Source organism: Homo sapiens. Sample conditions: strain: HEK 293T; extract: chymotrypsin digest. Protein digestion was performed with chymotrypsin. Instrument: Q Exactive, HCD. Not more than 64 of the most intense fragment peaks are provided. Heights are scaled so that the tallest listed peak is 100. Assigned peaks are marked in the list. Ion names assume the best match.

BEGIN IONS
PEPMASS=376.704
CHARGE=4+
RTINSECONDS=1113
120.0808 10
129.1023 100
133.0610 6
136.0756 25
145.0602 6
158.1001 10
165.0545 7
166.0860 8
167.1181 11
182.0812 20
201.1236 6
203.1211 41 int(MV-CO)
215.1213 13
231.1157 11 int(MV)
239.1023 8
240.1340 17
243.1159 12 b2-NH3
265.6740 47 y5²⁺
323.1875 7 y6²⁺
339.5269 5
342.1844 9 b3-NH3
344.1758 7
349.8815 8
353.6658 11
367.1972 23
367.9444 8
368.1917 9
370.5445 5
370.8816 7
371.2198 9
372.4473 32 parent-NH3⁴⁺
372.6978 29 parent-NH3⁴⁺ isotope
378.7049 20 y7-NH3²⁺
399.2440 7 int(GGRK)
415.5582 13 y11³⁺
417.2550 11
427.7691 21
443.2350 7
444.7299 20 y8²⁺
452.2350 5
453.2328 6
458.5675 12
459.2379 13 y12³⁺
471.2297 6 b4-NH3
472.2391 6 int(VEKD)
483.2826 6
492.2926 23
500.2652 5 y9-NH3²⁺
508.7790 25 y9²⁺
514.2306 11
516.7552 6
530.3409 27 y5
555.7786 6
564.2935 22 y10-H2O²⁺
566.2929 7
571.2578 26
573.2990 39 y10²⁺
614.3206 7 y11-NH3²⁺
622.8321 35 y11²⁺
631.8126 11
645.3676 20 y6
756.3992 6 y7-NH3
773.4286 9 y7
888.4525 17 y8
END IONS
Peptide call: KMVEKDQDGGRKL
Estimated confidence: 99%
Modified residues: none | Chemical formula: C62H110N20O21S | Intensity explained: 49% | Source protein: Small ribosomal subunit protein eS19 (RPS19, P39019) | Residues: 111-123 | Species: Homo sapiens | Neutral mass: 1502.787 Da | Stretches of unproven order: G9-L13